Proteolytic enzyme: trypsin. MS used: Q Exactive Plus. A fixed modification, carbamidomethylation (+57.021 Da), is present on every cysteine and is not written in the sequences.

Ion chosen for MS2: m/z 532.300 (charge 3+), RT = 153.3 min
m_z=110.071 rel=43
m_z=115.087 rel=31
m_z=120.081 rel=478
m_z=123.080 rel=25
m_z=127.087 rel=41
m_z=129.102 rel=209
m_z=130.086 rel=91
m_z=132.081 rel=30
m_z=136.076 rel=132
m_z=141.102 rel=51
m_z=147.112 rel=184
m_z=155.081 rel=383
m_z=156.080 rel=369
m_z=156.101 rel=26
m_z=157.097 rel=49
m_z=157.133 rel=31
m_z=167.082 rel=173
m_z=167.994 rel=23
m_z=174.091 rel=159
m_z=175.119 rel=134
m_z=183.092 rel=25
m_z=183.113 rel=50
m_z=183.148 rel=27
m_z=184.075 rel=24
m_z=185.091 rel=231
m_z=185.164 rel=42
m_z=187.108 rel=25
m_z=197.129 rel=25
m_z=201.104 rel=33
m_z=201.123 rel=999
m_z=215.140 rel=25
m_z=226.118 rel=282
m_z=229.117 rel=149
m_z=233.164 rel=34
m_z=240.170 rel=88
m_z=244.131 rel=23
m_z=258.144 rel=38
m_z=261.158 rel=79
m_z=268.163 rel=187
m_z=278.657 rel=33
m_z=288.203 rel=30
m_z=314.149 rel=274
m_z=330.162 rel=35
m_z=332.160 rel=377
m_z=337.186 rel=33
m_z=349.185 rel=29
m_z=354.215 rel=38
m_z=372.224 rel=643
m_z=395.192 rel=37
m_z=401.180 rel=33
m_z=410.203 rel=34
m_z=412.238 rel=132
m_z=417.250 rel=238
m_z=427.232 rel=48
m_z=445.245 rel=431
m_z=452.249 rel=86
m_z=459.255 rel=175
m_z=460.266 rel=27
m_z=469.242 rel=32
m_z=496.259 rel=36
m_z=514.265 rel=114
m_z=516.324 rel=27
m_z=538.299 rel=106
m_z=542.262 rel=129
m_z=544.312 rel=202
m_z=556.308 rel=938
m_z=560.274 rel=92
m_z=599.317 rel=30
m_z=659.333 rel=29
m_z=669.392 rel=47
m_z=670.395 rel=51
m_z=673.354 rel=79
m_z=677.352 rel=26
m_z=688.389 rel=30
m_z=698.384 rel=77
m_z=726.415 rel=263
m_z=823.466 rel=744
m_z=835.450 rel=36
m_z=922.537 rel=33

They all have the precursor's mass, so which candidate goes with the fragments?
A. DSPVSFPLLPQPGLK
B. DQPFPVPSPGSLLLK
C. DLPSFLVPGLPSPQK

Answer: C, DLPSFLVPGLPSPQK.

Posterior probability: 99%
Labelled peaks: 120.08 is immonium F, 127.09 is internal PG-CO, 129.10 is y(1)-H2O, 130.09 is y(1)-NH3, 147.11 is y(1), 155.08 is internal PG, 157.10 is internal PS-CO, 167.08 is internal PS-H2O, 185.09 is internal PS, 197.13 is internal VP, 201.12 is a(2), 226.12 is internal PQ, 229.12 is b(2), 233.16 is internal FL-CO, 258.14 is y(2)-NH3, 261.16 is internal FL, 268.16 is internal PGL, 278.66 is y(5)^2+, 314.15 is internal PSF-H2O, 332.16 is internal PSF, 354.22 is y(3)-H2O, 372.22 is y(3), 395.19 is b(4)-H2O, 410.20 is internal PSPQ, 412.24 is y(8)^2+, 445.25 is internal LPSF, 452.25 is internal PGLPS, 459.26 is y(4), 538.30 is y(5)-H2O, 542.26 is b(5)-H2O, 544.31 is internal PSFLV, 556.31 is y(5), 560.27 is b(5), 669.39 is y(6), 673.35 is b(6), 726.42 is y(7), 823.47 is y(8), 922.54 is y(9)